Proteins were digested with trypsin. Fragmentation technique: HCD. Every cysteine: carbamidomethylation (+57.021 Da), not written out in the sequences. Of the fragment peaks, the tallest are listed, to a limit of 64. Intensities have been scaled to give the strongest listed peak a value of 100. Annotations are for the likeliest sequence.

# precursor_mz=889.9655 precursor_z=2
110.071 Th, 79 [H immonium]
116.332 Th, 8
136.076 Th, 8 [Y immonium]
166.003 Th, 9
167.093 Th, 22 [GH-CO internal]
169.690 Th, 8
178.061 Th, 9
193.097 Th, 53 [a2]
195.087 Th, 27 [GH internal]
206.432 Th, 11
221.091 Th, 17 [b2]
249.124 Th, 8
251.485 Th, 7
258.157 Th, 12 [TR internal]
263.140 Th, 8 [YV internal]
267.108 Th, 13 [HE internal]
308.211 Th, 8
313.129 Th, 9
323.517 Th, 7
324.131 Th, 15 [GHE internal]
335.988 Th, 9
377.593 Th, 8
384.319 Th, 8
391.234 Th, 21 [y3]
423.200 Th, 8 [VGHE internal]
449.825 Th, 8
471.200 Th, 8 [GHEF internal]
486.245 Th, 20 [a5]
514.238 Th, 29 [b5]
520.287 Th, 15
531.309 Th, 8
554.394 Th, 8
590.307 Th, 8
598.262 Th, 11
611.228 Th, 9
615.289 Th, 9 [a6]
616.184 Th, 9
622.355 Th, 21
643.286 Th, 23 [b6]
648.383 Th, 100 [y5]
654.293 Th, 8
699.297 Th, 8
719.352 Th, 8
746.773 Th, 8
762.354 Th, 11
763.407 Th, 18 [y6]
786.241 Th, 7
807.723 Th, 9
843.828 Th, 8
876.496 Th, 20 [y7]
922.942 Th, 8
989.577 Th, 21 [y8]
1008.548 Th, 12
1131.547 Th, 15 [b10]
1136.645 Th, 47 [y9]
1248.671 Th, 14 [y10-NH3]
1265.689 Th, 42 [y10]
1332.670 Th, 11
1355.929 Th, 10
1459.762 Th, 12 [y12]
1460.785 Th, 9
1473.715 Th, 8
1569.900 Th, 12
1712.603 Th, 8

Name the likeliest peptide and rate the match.
GYVGHEFILDTRPFK
ID confidence: confident
Other candidates: none in contention